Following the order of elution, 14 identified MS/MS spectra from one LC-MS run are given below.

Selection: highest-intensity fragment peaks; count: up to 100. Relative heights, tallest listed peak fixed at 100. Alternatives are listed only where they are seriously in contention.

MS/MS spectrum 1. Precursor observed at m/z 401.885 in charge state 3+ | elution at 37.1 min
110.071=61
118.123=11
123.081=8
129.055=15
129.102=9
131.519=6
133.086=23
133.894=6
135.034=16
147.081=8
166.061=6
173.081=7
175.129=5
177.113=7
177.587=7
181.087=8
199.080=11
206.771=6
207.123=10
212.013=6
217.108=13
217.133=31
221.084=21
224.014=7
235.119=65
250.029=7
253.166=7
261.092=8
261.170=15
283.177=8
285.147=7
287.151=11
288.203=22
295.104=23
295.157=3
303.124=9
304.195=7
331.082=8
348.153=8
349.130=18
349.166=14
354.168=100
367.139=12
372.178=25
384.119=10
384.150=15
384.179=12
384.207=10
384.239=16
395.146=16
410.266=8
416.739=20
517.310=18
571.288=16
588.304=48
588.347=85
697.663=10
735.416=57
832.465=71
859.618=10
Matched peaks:
517.310 → y4
588.347 → y5 +A
735.416 → y6 +F
832.465 → y7 +P
416.739 → y7^2+
235.119 → b2 +HP
372.178 → b3 +H
217.108 → b2-H2O
354.168 → b3-H2O
177.587 → b3-H2O^2+
207.123 → a2
110.071 → imm H
Peptide call: HPHPFAQRTL
Match probability: 0.99
Cleavages seen: 5 of 9; Protein's organism: Homo sapiens; Observed mass: 1202.633 Da

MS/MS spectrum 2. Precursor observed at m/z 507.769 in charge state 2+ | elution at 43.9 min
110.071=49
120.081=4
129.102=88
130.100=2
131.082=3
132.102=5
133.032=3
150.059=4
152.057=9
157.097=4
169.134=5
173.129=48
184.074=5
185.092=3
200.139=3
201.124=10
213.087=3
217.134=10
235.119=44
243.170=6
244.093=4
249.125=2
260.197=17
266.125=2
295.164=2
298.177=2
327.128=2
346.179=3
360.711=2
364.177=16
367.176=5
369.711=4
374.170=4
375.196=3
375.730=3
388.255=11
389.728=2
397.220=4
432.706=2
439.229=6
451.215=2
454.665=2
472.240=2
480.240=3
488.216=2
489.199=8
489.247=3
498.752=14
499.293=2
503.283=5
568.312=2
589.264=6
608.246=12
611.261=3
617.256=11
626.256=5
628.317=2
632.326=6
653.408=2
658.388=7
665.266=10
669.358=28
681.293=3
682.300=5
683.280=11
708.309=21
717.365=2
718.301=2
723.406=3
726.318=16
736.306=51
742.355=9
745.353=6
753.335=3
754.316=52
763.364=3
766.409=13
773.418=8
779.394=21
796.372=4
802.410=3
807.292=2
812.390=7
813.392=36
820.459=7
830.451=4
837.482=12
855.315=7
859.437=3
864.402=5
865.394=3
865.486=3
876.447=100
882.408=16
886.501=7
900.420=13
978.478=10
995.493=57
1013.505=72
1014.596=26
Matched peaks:
150.059 → y1 +M
249.125 → y2 +V
346.179 → y3 +P
589.264 → y5 +DQ
717.365 → y6 +K
830.451 → y7 +I
185.092 → b2 +SP
298.177 → b3 +I
669.358 → b6 +KDQ
766.409 → b7 +P
865.486 → b8 +V
375.196 → b7-NH3^2+
157.097 → a2
837.482 → a8
Peptide call: SPIKDQPVM
Match probability: 0.90
Cleavages seen: 6 of 8; Protein's organism: Homo sapiens; Observed mass: 1013.523 Da
Likely co-fragmented peptide: HPFEDGAKL (2+), giving y1 132.102, b2 235.119, y2 260.197, y4 388.255, y5 503.283, b5 626.256, y6 632.326, b6 683.280, b7 754.316, y7 779.394, y8 876.447, b8 882.408

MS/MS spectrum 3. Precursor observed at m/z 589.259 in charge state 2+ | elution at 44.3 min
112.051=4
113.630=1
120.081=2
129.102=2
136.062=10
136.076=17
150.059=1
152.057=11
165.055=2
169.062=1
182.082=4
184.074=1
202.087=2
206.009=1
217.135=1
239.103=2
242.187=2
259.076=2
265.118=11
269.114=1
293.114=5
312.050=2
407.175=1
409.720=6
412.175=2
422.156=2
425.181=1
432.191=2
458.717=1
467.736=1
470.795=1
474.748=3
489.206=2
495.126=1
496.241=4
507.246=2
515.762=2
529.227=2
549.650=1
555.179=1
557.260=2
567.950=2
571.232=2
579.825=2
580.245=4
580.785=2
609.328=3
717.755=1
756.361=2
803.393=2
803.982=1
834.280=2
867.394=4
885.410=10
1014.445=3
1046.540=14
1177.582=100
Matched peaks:
182.082 → y1 +Y
239.103 → y2 +G
496.241 → y4 +KE
609.328 → y5 +L
756.361 → y6 +M[Oxidation]
885.410 → y7 +E
1014.445 → y8 +E
293.114 → b2 +YE
422.156 → b3 +E
867.394 → y7-H2O
265.118 → a2
557.260 → precursor-CH4SO^2+
136.076 → imm Y
Peptide call: YEEM[Oxidation]LKEGY
Match probability: 0.99
Cleavages seen: 7 of 8; Protein's organism: Homo sapiens; Observed mass: 1176.503 Da

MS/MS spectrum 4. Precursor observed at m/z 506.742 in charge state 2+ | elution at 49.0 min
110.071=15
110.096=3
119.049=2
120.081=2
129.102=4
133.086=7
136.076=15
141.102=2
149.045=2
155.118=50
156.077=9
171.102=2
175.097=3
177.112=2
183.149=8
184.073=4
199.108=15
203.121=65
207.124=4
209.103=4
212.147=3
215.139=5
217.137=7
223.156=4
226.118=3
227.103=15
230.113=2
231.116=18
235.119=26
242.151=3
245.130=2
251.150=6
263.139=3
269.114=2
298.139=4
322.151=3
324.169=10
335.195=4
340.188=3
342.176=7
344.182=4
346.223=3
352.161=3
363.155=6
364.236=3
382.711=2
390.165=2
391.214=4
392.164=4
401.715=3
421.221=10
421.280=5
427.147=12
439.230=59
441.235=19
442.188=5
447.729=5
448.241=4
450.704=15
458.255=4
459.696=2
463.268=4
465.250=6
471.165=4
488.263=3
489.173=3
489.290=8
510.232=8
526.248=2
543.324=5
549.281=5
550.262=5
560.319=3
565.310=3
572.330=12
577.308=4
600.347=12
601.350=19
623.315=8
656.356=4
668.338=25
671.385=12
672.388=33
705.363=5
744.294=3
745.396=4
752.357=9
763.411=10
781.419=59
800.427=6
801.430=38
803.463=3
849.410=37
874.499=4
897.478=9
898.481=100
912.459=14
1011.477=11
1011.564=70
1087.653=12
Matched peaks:
156.077 → y1 +H
324.169 → y3 +PA
510.232 → y5 +GE
623.315 → y6 +L
752.357 → y7 +E
849.410 → y8 +P
390.165 → b3 +YPE
209.103 → y2-H2O
110.071 → imm H
136.076 → imm Y
Peptide call: YPELGEPAH
Match probability: 0.90
Cleavages seen: 6 of 8; Protein's organism: Homo sapiens; Observed mass: 1011.469 Da
Likely co-fragmented peptide: LPEAGPGRTL (2+), giving b3 340.188, y5 543.324, y6 600.347, y7 671.385, y8 800.427, y9 897.478

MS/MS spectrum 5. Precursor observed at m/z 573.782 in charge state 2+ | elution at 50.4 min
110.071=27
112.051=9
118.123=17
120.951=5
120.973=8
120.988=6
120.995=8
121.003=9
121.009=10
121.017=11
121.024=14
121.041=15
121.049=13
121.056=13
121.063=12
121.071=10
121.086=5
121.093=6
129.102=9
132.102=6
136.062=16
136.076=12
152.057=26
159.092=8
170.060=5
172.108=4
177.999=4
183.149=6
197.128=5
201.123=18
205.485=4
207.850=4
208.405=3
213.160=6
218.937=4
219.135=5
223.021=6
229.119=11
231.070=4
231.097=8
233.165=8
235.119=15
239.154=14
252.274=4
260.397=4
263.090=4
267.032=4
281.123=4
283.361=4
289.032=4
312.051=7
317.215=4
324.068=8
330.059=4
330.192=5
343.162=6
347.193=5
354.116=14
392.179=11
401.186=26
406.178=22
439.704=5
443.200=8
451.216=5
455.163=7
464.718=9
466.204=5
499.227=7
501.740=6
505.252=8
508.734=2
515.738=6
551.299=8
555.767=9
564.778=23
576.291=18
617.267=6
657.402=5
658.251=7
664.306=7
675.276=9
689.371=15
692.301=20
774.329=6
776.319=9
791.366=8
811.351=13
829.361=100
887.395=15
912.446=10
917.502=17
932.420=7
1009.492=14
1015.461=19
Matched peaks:
132.102 → y1 +L
219.135 → y2 +S
912.446 → y9
1009.492 → y10 +P
505.252 → y10^2+
235.119 → b2 +HP
692.301 → b7
829.361 → b8 +H
464.718 → b9^2+ +V
1015.461 → b10 +S
201.123 → y2-H2O
330.192 → b3-H2O
617.267 → b6-H2O
811.351 → b8-H2O
406.178 → b8-H2O^2+
499.227 → b10-H2O^2+
664.306 → a7
564.778 → precursor-H2O^2+
110.071 → imm H
Peptide call: HPLDGDGHVSL
Match probability: 0.99
Cleavages seen: 6 of 10; Protein's organism: Homo sapiens; Observed mass: 1145.549 Da

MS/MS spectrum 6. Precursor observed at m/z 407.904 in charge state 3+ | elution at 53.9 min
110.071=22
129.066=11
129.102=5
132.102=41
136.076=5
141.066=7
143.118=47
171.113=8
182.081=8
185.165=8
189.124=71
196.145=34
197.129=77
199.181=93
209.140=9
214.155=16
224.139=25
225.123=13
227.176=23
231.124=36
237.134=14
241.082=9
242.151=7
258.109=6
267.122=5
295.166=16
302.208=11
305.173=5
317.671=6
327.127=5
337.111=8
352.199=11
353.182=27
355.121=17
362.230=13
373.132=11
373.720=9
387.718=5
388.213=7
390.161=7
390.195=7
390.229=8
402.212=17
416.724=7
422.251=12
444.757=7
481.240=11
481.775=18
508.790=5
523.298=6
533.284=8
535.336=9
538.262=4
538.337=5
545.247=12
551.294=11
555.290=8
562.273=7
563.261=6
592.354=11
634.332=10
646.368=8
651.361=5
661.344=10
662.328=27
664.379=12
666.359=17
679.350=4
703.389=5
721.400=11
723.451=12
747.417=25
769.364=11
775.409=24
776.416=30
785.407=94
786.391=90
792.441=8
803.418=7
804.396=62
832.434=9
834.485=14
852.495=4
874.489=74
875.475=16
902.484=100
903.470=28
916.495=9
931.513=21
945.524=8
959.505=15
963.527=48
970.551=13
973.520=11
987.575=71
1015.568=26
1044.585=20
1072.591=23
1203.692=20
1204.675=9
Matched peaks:
132.102 → y1 +L
189.124 → y2 +G
302.208 → y3 +I
538.337 → y5 +HV
723.451 → y7 +GK
362.230 → y7^2+
852.495 → y8 +E
242.151 → b2 +QL
171.113 → y2-H2O
834.485 → y8-H2O
963.527 → y9-NH3
481.775 → y9-H2O^2+
224.139 → b2-H2O
225.123 → b2-NH3
352.199 → b3-H2O
353.182 → b3-NH3
481.240 → b4-H2O
538.262 → b5-H2O
666.359 → b6-H2O
803.418 → b7-H2O
804.396 → b7-NH3
402.212 → b7-H2O^2+
902.484 → b8-H2O
903.470 → b8-NH3
1015.568 → b9-H2O
1072.591 → b10-H2O
214.155 → a2
422.251 → GKHV internal
110.071 → imm H
Peptide call: QLQEGKHVIGL
Match probability: 0.99
Cleavages seen: 7 of 10; Protein's organism: Homo sapiens; Observed mass: 1220.690 Da

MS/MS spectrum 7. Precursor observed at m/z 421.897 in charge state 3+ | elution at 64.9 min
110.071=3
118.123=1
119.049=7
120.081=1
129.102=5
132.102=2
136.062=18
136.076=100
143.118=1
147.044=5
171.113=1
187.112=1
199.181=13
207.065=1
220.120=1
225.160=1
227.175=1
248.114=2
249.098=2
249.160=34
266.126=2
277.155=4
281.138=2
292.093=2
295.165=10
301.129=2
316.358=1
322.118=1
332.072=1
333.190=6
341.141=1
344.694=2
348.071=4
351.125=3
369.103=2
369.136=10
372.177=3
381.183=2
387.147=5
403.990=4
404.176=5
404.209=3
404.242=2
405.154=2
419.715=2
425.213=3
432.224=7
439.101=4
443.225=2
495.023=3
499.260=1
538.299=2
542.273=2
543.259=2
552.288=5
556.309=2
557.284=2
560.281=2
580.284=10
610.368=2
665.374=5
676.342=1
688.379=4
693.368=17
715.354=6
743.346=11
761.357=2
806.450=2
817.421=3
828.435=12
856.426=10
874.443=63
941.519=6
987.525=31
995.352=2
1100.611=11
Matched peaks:
132.102 → y1 +L
295.165 → y2 +Y
432.224 → y3 +H
560.281 → y4 +Q
688.379 → y5 +K
344.694 → y5^2+
817.421 → y6 +E
874.443 → y7 +G
987.525 → y8 +I
1100.611 → y9 +L
277.155 → b2 +YL
542.273 → y4-H2O
543.259 → y4-NH3
856.426 → y7-H2O
249.160 → a2
143.118 → IG-CO internal
171.113 → IG internal
199.181 → LI-CO internal
227.175 → LI internal
266.126 → QH internal
301.129 → HY internal
443.225 → GEKQ internal
557.284 → KQHY internal
110.071 → imm H
136.076 → imm Y
Peptide call: YLIGEKQHYL
Match probability: 0.99
Cleavages seen: 9 of 9; Protein's organism: Homo sapiens; Observed mass: 1262.669 Da

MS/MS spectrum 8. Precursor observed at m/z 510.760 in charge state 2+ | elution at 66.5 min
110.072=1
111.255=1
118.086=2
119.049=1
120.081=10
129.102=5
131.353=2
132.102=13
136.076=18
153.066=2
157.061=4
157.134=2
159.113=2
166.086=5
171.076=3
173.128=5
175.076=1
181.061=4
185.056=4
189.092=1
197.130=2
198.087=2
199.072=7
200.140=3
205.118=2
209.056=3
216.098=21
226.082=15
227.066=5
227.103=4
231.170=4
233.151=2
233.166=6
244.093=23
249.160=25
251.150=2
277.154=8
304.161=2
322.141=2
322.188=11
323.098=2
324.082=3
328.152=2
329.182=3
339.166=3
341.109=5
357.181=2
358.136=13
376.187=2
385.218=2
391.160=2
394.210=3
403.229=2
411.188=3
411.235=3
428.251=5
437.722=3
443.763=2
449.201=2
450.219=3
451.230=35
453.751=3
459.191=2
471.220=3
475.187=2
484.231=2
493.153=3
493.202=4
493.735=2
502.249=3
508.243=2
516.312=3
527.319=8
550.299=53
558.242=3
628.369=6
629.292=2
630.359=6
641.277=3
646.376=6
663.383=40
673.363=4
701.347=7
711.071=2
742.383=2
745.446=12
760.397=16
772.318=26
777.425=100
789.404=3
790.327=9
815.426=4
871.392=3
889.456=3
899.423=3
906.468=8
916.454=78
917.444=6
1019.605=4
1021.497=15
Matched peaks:
166.086 → y1 +F
322.188 → y2 +R
451.230 → y3 +E
550.299 → y4 +V
663.383 → y5 +L
777.425 → y6 +N
906.468 → y7 +E
244.093 → b2 +NE
358.136 → b3 +N
471.220 → b4 +L
760.397 → y6-NH3
226.082 → b2-H2O
227.066 → b2-NH3
341.109 → b3-NH3
216.098 → a2
502.249 → precursor-NH3^2+
385.218 → VER internal
120.081 → imm F
Peptide call: NENLVERF
Match probability: 0.99
Cleavages seen: 7 of 7; Observed mass: 1019.505 Da

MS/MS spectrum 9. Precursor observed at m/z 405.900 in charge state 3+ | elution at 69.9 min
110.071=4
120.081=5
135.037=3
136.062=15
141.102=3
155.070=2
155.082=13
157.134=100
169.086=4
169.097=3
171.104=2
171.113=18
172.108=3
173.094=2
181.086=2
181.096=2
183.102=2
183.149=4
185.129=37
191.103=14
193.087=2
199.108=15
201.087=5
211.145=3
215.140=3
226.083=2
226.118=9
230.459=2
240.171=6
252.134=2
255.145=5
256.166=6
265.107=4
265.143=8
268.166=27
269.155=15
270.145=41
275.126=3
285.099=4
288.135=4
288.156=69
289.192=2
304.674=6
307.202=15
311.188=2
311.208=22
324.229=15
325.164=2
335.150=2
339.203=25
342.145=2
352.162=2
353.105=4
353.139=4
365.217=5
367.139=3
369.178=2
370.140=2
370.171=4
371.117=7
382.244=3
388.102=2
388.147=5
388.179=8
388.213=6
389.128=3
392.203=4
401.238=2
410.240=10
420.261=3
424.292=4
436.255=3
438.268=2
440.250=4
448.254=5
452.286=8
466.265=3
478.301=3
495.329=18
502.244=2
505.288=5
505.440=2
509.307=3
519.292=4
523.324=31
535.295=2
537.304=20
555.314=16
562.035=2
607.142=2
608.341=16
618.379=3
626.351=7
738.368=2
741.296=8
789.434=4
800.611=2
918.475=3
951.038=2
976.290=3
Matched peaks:
255.145 → y2 +HV
392.203 → y3 +H
505.288 → y4 +I
618.379 → y5 +I
789.434 → y7 +NG
918.475 → y8 +E
185.129 → b2 +AL
157.134 → a2
608.341 → precursor^2+
110.071 → imm H
Peptide call: ALLENGIIHHV
Match probability: 0.90
Cleavages seen: 7 of 10; Observed mass: 1214.678 Da

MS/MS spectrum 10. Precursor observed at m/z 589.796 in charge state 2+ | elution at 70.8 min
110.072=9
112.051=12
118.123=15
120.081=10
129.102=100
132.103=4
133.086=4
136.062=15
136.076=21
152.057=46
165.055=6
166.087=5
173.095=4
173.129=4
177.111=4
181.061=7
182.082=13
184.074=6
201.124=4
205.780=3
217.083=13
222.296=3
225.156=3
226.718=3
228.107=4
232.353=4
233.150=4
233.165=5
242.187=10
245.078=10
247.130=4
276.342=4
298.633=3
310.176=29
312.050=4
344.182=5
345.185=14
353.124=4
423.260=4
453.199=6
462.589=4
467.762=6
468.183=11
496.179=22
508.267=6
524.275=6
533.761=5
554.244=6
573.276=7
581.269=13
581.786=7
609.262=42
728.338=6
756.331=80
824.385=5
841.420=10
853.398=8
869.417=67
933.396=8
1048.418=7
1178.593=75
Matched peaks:
182.082 → y1 +Y
310.176 → y2 +K
423.260 → y3 +I
467.762 → y7^2+
245.078 → b2 +DE
496.179 → b4 +NH
609.262 → b5 +L
756.331 → b6 +F
869.417 → b7 +I
217.083 → a2
468.183 → a4
581.269 → a5
728.338 → a6
841.420 → a7
1178.593 → precursor
110.072 → imm H
120.081 → imm F
136.076 → imm Y
Peptide call: DENHLFIKY
Match probability: 0.99
Cleavages seen: 6 of 8; Protein's organism: Homo sapiens; Observed mass: 1177.577 Da

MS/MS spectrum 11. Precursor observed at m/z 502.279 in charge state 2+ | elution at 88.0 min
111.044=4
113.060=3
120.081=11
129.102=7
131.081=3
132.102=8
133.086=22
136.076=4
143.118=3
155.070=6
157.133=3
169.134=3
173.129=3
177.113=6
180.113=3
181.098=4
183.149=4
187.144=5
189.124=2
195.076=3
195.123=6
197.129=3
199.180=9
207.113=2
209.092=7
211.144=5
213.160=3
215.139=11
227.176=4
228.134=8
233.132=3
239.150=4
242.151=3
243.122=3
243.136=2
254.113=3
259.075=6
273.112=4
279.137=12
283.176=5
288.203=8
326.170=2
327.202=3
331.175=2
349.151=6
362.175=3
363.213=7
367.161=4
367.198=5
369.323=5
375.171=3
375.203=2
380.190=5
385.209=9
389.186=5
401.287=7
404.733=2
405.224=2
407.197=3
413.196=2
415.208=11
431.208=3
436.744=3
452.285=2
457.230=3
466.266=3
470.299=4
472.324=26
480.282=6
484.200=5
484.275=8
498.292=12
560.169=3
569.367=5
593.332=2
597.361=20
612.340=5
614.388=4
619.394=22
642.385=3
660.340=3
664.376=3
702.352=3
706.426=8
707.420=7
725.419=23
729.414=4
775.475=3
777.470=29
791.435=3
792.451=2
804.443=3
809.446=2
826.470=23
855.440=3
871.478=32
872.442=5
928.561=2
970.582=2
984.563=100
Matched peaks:
132.102 → y1 +L
279.137 → y2 +M[Oxidation]
407.197 → y3 +Q
211.144 → b2 +LP
385.209 → b4 +SS
498.292 → b5 +I
597.361 → b6 +V
725.419 → b7 +Q
215.139 → y2-CH4SO
389.186 → y3-H2O
642.385 → y6-CH4SO
729.414 → y7-CH4SO
826.470 → y8-CH4SO
367.198 → b4-H2O
480.282 → b5-H2O
183.149 → a2
470.299 → a5
569.367 → a6
Peptide call: LPSSIVQM[Oxidation]L
Match probability: 0.99
Cleavages seen: 6 of 8; Protein's organism: Homo sapiens; Observed mass: 1002.543 Da
Likely co-fragmented peptide: QPASFAIRL (2+), giving y2 288.203, y3 401.287, y4 472.324, y5 619.394, y6 706.426, b8 871.478

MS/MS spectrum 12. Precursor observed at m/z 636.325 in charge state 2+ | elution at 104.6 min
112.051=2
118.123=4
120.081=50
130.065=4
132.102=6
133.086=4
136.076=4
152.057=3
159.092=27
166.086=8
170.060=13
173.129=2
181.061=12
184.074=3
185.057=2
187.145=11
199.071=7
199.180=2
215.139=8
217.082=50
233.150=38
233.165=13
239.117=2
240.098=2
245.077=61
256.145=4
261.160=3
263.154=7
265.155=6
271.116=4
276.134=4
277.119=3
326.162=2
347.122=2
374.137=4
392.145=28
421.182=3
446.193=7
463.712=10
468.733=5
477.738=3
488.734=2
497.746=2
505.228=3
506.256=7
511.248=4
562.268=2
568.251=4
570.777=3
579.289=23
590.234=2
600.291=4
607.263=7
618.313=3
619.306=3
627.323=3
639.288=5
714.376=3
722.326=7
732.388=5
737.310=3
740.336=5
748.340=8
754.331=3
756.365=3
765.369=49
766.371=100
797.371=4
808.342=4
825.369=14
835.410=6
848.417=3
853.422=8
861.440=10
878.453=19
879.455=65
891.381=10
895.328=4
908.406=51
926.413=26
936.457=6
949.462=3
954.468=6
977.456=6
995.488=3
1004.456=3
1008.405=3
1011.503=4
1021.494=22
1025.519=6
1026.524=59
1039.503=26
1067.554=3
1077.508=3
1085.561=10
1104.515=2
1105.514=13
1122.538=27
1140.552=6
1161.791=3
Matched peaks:
132.102 → y1 +L
233.150 → y2 +T
1085.561 → y10
607.263 → b5
754.331 → b6 +F
825.369 → b7 +A
926.413 → b8 +T
463.712 → b8^2+
1039.503 → b9 +I
1140.552 → b10 +T
570.777 → b10^2+
215.139 → y2-H2O
1067.554 → y10-H2O
908.406 → b8-H2O
1021.494 → b9-H2O
511.248 → b9-H2O^2+
1122.538 → b10-H2O
256.145 → a2
797.371 → a7
1011.503 → a9
627.323 → precursor-H2O^2+
421.182 → PEGH internal
568.251 → PEGHF internal
639.288 → PEGHFA internal
120.081 → imm F
159.092 → imm W
Peptide call: WPEGHFATITL
Match probability: 0.98
Cleavages seen: 7 of 10; Protein's organism: Homo sapiens; Observed mass: 1270.635 Da
Likely co-fragmented peptide: DEFLWREQF (2+), giving y1 166.086, b2 245.077, b3 392.145, b4 505.228, y4 579.289, y5 765.369, y6 878.453, y7 1025.519, b8 1104.515

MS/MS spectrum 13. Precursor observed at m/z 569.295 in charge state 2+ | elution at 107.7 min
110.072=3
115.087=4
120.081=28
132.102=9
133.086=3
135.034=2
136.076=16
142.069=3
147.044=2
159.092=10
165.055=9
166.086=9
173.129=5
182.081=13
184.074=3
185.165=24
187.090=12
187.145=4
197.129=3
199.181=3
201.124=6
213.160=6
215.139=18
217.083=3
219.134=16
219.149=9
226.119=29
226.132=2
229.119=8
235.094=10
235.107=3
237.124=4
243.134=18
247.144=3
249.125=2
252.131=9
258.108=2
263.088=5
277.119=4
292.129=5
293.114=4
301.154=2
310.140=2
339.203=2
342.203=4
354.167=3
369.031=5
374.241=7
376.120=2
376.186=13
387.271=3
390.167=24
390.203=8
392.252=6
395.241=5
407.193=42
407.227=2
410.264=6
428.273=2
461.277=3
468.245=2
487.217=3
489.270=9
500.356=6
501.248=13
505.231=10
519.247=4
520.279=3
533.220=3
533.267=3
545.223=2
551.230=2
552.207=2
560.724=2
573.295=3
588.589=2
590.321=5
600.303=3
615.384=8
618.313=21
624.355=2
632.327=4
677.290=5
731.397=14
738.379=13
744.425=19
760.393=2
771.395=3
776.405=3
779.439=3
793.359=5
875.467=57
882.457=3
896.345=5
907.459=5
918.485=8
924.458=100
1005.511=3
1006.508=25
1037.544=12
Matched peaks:
182.081 → y1 +Y
310.140 → y2 +Q
407.193 → y3 +P
520.279 → y4 +L
243.134 → b2 +IE
390.203 → b3 +F
489.270 → b4 +V
618.313 → b5 +E
731.397 → b6 +L
292.129 → y2-H2O
293.114 → y2-NH3
390.167 → y3-NH3
600.303 → b5-H2O
215.139 → a2
461.277 → a4
590.321 → a5
339.203 → LPQ internal
342.203 → VEL internal
376.186 → EFV internal
468.245 → ELPQ internal
505.231 → EFVE internal
120.081 → imm F
136.076 → imm Y
Peptide call: IEFVELPQY
Match probability: 0.99
Cleavages seen: 7 of 8; Protein's organism: Homo sapiens; Observed mass: 1136.575 Da
Likely co-fragmented peptide: VLWDRTFSL (2+), giving y1 132.102, b2 213.160, y2 219.134, y6 738.379, b7 918.485, y7 924.458, b8 1005.511, y8 1037.544

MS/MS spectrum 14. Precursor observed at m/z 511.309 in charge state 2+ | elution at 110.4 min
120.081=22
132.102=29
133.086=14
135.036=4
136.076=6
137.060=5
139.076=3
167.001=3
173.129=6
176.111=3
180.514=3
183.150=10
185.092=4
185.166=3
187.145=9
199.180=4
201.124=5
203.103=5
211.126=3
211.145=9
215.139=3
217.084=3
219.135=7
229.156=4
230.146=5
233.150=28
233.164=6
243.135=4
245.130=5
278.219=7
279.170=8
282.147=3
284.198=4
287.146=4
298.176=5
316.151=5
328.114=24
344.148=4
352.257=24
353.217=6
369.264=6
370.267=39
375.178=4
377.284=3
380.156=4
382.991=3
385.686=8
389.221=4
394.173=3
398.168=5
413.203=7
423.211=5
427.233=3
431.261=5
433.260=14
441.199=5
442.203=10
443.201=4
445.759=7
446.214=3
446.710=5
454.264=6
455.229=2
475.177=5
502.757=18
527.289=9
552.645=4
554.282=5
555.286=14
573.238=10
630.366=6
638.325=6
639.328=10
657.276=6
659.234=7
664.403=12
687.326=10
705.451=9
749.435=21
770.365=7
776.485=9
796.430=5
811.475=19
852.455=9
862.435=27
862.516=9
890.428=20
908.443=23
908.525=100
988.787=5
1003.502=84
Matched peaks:
132.102 → y1 +L
279.170 → y2 +F
664.403 → y6
811.475 → y7 +F
908.525 → y8 +P
211.145 → b2 +LP
630.366 → b6
445.759 → b8^2+ +IF
427.233 → b4-H2O
183.150 → a2
120.081 → imm F
Peptide call: LPFSKGIFL
Match probability: 0.99
Cleavages seen: 6 of 8; Protein's organism: Homo sapiens; Observed mass: 1020.603 Da

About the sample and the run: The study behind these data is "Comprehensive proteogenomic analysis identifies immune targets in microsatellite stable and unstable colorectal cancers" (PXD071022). The specimen is from Homo sapiens. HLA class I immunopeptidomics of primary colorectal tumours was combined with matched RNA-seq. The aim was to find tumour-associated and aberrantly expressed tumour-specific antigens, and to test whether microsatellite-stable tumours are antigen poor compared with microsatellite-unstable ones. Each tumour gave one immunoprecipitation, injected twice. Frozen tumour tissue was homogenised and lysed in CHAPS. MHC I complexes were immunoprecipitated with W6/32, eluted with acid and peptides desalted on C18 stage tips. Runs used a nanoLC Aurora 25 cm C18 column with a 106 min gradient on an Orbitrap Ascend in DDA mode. The sample: material: primary tumor tissue (rectum); clinical group: rectum adenocarcinoma; extract: HLA class I peptides (W6/32 immunoprecipitation). Which protease was used? None; the peptides were measured undigested. Tandem mass spectra were obtained on Orbitrap Ascend.